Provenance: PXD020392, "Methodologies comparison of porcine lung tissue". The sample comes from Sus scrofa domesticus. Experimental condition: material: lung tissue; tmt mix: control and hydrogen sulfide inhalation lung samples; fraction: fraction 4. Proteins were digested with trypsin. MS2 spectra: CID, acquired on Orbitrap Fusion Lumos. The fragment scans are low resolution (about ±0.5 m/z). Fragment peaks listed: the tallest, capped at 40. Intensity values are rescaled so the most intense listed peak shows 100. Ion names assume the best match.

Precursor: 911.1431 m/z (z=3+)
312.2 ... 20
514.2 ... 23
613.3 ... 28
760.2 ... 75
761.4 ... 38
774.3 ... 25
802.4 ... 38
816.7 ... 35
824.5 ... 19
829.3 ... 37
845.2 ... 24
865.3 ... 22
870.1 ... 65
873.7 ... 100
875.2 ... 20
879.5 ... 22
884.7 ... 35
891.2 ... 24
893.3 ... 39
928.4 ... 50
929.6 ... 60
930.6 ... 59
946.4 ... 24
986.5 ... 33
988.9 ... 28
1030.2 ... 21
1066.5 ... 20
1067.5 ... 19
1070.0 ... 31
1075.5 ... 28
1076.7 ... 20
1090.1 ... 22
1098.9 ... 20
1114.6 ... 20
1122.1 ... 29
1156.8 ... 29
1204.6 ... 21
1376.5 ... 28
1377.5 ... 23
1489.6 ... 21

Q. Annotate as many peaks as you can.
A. 312.2 [y2+ +HR] | 514.2 [y4+ +SD] | 613.3 [y5+ +V] | 760.2 [y6+ +F] | 986.5 [y8+ +LL] | 1114.6 [y9+ +Q] | 928.4 [b6+] | 1075.5 [b7+ +F] | 1204.6 [b8+ +E] | 1376.5 [b10+ +GD] | 1489.6 [b11+ +I] | 873.7 [b13++ +QQ] | 829.3 [b5+ or y14++] | 1076.7 [b7+ isotope] | 1377.5 [b10+ isotope]

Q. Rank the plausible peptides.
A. (tmt)-ILDEEVFEGDIQQLLFVSDHR
Match probability: 99%

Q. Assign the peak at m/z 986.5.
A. m/z 986.5 = y8+; the last 8 residues (LLFVSDHR), charge 1+.